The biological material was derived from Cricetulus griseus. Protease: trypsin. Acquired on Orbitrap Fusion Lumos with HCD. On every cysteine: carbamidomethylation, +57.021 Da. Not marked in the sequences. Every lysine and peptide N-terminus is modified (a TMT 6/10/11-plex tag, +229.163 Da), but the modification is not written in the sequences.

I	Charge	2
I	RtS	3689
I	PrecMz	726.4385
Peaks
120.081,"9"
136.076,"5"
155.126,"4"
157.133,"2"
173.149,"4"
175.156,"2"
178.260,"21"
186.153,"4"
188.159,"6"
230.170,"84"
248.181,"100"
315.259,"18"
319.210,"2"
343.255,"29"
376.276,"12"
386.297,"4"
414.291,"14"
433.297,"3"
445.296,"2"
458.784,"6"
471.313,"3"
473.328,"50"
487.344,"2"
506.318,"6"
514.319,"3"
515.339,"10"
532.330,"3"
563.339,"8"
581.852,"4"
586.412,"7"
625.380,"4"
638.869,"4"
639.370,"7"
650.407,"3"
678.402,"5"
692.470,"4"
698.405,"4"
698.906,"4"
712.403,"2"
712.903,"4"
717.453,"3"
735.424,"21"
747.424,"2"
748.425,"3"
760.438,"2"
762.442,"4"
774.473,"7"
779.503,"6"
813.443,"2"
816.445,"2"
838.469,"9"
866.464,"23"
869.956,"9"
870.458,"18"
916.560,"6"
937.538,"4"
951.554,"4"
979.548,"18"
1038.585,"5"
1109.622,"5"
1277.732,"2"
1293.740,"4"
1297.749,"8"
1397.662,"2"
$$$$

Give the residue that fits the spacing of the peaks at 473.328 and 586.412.
For a gap of 113.084, the match is leucine or isoleucine (L/I), with residue mass 113.084.

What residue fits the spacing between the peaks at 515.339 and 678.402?
The separation is 163.063, consistent with tyrosine (Y) at residue mass 163.063.

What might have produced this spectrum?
{"LATYGMLPK": 0.99}

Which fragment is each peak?
230.170 is intact tag, 473.328 is y2, 343.255 is b1, 866.464 is b6, 735.424 is b5, 315.259 is a1, 979.548 is b7, 414.291 is b2, 376.276 is y1, 515.339 is b3, 838.469 is a6, 774.473 is y5, 586.412 is y3, 678.402 is b4, 1109.622 is y8, 1038.585 is y7, 136.076 is immonium Y, 937.538 is y6, 951.554 is a7, 386.297 is a2, 650.407 is a4, 717.453 is y4, 487.344 is a3

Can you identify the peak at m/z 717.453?
Identity of m/z 717.453: y4 - the last 4 residues (MLPK), charge 1+.

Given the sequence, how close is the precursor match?
Theoretical m/z = 726.4385, thus error = +0.1 ppm.

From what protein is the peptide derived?
Large ribosomal subunit protein uL13m (Mrpl13, A0A8C2MFF2), residues 106 to 114.